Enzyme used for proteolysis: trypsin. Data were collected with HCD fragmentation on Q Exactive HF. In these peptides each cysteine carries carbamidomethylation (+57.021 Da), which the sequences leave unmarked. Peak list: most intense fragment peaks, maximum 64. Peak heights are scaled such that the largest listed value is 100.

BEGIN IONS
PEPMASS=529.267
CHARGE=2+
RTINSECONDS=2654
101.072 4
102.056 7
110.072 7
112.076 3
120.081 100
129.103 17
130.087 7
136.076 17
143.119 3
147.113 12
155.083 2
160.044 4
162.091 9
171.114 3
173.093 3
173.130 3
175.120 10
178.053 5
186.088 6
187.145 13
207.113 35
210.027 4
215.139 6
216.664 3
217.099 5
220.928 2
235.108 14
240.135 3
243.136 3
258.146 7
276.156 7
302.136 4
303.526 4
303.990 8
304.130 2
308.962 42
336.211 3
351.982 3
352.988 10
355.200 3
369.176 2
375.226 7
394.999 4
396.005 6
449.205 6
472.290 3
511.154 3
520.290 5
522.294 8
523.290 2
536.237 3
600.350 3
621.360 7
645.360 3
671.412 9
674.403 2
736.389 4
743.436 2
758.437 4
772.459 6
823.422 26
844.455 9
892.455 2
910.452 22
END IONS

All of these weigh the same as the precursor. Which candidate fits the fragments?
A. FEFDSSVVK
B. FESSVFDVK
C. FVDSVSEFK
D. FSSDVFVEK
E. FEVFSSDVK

Candidate D, FSSDVFVEK.

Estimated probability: 0.99
Assignments: 147.113 (y1), 276.156 (y2), 375.226 (y3), 522.294 (y4), 621.360 (y5), 736.389 (y6), 823.422 (y7), 910.452 (y8), 235.108 (b2), 536.237 (b5), 129.103 (y1-H2O), 130.087 (y1-NH3), 258.146 (y2-H2O), 217.099 (b2-H2O), 304.130 (b3-H2O), 207.113 (a2), 302.136 (internal SDV), 449.205 (internal SDVF), 102.056 (E immonium), 120.081 (F immonium)